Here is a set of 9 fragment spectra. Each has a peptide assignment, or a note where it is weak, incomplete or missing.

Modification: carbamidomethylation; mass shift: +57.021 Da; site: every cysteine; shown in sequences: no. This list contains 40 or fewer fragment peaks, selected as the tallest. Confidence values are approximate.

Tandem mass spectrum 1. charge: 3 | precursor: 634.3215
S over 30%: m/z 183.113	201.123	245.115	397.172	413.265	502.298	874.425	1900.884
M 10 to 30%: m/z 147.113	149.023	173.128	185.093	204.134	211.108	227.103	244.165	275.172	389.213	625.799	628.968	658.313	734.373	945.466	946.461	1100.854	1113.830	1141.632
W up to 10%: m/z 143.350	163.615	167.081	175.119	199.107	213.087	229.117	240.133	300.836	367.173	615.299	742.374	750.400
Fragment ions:
- 147.113: y1
- 204.134: y2
- 275.172: y3
- 389.213: y4
- 502.298: y5
- 874.425: y8
- 945.466: y9
- 229.117: b2
- 742.374: y7-NH3
- 211.108: b2-H2O
- 201.123: a2
- 615.299: int. PESTIS
- 946.461: y9 M+1
Possible identities: {"EVPESTISLADQELNAGK": "high"}
Elemental formula: C80H133N21O32 | Calculated monoisotopic mass: 1899.9426 Da | Share of listed intensity explained: 42% | Bonds covered: 8 of 17

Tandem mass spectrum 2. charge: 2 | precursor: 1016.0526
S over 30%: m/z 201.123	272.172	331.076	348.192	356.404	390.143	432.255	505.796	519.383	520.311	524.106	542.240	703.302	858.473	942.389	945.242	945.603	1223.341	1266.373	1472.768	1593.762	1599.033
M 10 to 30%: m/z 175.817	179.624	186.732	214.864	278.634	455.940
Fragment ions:
- 432.255: y4
- 858.473: y8
- 201.123: b2
- 348.192: b3
Possible identities: {"TVFLVNSANQVAQQVSAVR": "low"}

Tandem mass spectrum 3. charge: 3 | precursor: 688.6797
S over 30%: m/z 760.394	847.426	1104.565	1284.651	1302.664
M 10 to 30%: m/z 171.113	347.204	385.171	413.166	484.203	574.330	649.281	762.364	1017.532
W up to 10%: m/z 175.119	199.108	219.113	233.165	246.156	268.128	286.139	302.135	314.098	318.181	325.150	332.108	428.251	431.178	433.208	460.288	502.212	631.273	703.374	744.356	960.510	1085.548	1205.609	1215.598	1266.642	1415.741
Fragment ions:
- 175.119: y1
- 246.156: y2
- 347.204: y3
- 460.288: y4
- 574.330: y5
- 703.374: y6
- 760.394: y7
- 847.426: y8
- 960.510: y9
- 1017.532: y10
- 1104.565: y11
- 1205.609: y12
- 1302.664: y13
- 1415.741: y14
- 332.108: b3
- 431.178: b4
- 502.212: b5
- 649.281: b6
- 762.364: b7
- 1284.651: y13-H2O
- 314.098: b3-H2O
- 413.166: b4-H2O
- 484.203: b5-H2O
- 631.273: b6-H2O
- 744.356: b7-H2O
- 171.113: int. VA
- 199.108: int. PT
- 219.113: int. AF
- 286.139: int. DVA
- 302.135: int. SDV
- 318.181: int. VAF
- 433.208: int. DVAF
Possible identities: {"ESDVAFIPTSGLSGENLTAR": "very high"}
Elemental formula: C88H142N24O33 | Calculated monoisotopic mass: 2063.0171 Da | Share of listed intensity explained: 93% | Bonds covered: 17 of 19

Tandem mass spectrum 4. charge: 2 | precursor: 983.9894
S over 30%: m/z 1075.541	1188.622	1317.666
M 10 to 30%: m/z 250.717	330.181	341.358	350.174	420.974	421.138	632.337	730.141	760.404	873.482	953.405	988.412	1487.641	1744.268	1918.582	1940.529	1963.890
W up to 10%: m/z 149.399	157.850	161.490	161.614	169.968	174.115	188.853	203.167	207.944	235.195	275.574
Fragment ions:
- 632.337: y5
- 760.404: y6
- 873.482: y7
- 1075.541: y9
- 1188.622: y10
- 1317.666: y11
- 330.181: b3-H2O
Possible identities: {"LSFSSQELSDLQSEIQR": "high"}
Elemental formula: C83H135N23O32 | Calculated monoisotopic mass: 1965.9643 Da | Share of listed intensity explained: 50% | Bonds covered: 6 of 16

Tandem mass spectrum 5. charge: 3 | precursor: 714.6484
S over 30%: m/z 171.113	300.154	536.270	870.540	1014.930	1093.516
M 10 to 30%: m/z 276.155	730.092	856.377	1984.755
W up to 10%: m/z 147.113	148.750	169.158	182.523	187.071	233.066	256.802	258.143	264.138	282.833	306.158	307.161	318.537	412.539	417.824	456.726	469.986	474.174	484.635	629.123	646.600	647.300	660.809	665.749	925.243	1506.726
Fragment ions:
- 147.113: y1
- 276.155: y2
- 1014.930: y18++
- 171.113: b2
- 300.154: b3
- 258.143: y2-H2O
Possible identities: {"LGEESMEGDEHLHSEVSEK": "high"}
Elemental formula: C87H136N24O37S | Calculated monoisotopic mass: 2140.9219 Da | Share of listed intensity explained: 25% | Bonds covered: 5 of 18

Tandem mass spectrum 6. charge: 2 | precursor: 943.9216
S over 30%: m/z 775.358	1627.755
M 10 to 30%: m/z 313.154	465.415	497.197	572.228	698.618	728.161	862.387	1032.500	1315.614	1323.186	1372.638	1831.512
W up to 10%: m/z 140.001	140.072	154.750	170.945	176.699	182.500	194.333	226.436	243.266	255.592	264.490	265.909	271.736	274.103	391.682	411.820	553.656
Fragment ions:
- 775.358: y8
- 862.387: y9
- 1032.500: y11
- 1315.614: y14
- 1372.638: y15
- 1627.755: y18
- 572.228: b7
- 497.197: b6-H2O
Possible identities: {"SGDPSAGPDAGLSPGSQGDSK": "high"}
Elemental formula: C75H119N23O34 | Calculated monoisotopic mass: 1885.8290 Da | Share of listed intensity explained: 59% | Bonds covered: 6 of 20

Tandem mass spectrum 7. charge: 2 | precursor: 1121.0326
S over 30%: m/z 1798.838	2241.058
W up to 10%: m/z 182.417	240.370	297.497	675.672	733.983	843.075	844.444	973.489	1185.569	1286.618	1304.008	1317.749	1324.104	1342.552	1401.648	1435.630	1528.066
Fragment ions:
- 844.444: y7
- 973.489: y8
- 1185.569: y10
- 1286.618: y11
- 1401.648: y12
- 1798.838: y16
- 2241.058: parent
Possible identities: {"AAATQPDGKDTPDEPWAFPAR": "high"}
Elemental formula: C99H145N27O33 | Calculated monoisotopic mass: 2240.0498 Da | Share of listed intensity explained: 88% | Bonds covered: 6 of 20

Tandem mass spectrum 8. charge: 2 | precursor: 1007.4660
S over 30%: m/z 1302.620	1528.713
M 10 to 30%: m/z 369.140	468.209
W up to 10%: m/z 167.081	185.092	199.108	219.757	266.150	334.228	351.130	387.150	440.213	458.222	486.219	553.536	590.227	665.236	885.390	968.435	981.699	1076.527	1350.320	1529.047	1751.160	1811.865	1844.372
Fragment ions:
- 1076.527: y10
- 1302.620: y12
- 1528.713: y14
- 1811.865: y17
- 387.150: b4
- 486.219: b5
- 369.140: b4-H2O
- 468.209: b5-H2O
- 458.222: a5
- 167.081: int. SP-H2O
- 185.092: int. SP
Possible identities: {"DSPSVPEPEGSQSNDELVK": "high"}
Elemental formula: C83H132N22O36 | Calculated monoisotopic mass: 2012.9175 Da | Share of listed intensity explained: 84% | Bonds covered: 5 of 18

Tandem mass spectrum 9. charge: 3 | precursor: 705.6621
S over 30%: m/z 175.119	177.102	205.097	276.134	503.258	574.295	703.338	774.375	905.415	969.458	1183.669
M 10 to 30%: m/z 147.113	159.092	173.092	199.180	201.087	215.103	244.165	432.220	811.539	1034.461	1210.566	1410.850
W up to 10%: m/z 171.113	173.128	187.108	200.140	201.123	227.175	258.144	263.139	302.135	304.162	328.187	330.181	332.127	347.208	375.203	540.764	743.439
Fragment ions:
- 175.119: y1
- 304.162: y2
- 432.220: y3
- 503.258: y4
- 574.295: y5
- 703.338: y6
- 774.375: y7
- 905.415: y8
- 1034.461: y9
- 205.097: b2
- 276.134: b3
- 375.203: b4
- 1210.566: b11
- 177.102: a2
- 347.208: a4
- 171.113: int. AV
- 173.092: int. TA
- 201.087: int. AE
- 302.135: int. ETA
- 332.127: int. AEM
Possible identities: {"GFAVLEYETAEMAEAAQER": "very high"}
Elemental formula: C91H139N23O33S | Calculated monoisotopic mass: 2113.9626 Da | Share of listed intensity explained: 71% | Bonds covered: 12 of 18

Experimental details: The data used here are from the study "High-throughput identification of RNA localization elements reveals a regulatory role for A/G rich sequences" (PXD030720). organism=Mus musculus. Enzyme: trypsin. MS used: Q Exactive HF. Note that fragments of known charge are reported as if singly charged.